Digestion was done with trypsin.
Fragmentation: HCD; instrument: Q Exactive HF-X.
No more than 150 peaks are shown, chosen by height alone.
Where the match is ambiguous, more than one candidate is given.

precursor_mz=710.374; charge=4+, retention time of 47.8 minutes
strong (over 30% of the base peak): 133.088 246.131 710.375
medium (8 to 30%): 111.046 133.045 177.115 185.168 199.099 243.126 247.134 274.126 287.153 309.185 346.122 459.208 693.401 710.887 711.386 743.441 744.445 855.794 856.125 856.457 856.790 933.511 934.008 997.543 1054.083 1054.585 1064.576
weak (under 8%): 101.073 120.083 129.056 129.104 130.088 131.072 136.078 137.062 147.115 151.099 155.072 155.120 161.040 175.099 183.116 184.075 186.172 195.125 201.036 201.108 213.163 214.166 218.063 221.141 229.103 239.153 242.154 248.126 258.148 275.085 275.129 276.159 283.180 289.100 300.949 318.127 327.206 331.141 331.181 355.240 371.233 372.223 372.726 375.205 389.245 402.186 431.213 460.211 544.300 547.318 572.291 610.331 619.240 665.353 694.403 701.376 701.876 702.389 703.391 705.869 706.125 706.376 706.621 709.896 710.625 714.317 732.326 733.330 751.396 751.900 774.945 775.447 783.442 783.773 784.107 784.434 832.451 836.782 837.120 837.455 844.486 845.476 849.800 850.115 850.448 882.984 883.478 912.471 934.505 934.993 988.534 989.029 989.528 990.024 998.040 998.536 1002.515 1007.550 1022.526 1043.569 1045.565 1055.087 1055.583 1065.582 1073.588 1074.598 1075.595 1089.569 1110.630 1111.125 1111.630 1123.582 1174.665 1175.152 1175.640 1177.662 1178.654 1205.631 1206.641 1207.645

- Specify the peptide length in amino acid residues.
  The peptide has 26 residues.

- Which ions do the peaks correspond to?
  Q immonium (101.07); y1-H2O (129.10); y1-NH3 (130.09); a1 (133.05); Y immonium (136.08); y1 (147.12); y3(2+) (195.13); internal GC[Carbamidomethyl] (218.06); internal IQ (242.15); a2 (246.13); a2 13C (247.13); y2-H2O (258.15); b2 (274.13); internal GC[Carbamidomethyl]G (275.09); b2 13C (275.13); y2 (276.16); internal C[Carbamidomethyl]GA (289.10); internal GC[Carbamidomethyl]GA (346.12); internal IIQ (355.24); y3-H2O (371.23); y7(2+) (372.22); y7(2+) 13C (372.73); y3 (389.25); internal C[Carbamidomethyl]GAI (402.19); internal TDKD (460.21); y5 (547.32); b6 (619.24); y13-NH3(2+) (702.39); precursor-H2O(4+) (705.87); precursor-H2O(4+) 13C (706.13); precursor-H2O(4+) 13C2 (706.38); precursor-H2O(4+) 13C3 (706.62); precursor(4+) (710.38); precursor(4+) 13C (710.63); b7-H2O (714.32); b7 (732.33); b7 13C (733.33); y7 (743.44); y7 13C (744.45); y14(2+) (774.95); y14(2+) 13C (775.45); y22(3+) (783.44); y22(3+) 13C (783.77); y22(3+) 13C2 (784.11); y22(3+) 13C3 (784.43); y23(3+) (836.78); y23(3+) 13C (837.12); y23(3+) 13C2 (837.46); y8 (844.49); y24(3+) (855.79); y24(3+) 13C (856.13); y24(3+) 13C2 (856.46); y24(3+) 13C3 (856.79); y16(2+) (882.98); y17(2+) (933.51); y17(2+) 13C (934.01); y17(2+) 13C2 (934.51); y18-H2O(2+) (988.53); y18-NH3(2+) (989.03); y18-NH3(2+) 13C (989.53); y18-NH3(2+) 13C2 (990.02); y18(2+) (997.54); y18(2+) 13C (998.04); y18(2+) 13C2 (998.54); y9 (1007.55); y19-NH3(2+) (1045.57); y19(2+) (1054.08); y19(2+) 13C (1054.59); y19(2+) 13C2 (1055.09); y19(2+) 13C3 (1055.58); y10 (1064.58); y10 13C (1065.58); y20(2+) (1110.63); y20(2+) 13C (1111.13); y20(2+) 13C2 (1111.63); y22(2+) (1174.67); y11 (1177.66)

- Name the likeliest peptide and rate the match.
  C[Carbamidomethyl]IGC[Carbamidomethyl]GAIIQTTDKDKLGYTPVSALEK
Chance of being right: 99%
Not ruled out: none in contention

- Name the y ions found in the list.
  y1, y2, y3, y5, y7, y8, y9, y10, y11, y14, y16, y17, y18, y19, y20, y22, y23 and y24.

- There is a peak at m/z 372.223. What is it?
  The peak at m/z 372.223 is the ion y7(2+), which here means the last 7 residues (PVSALEK), charge 2+.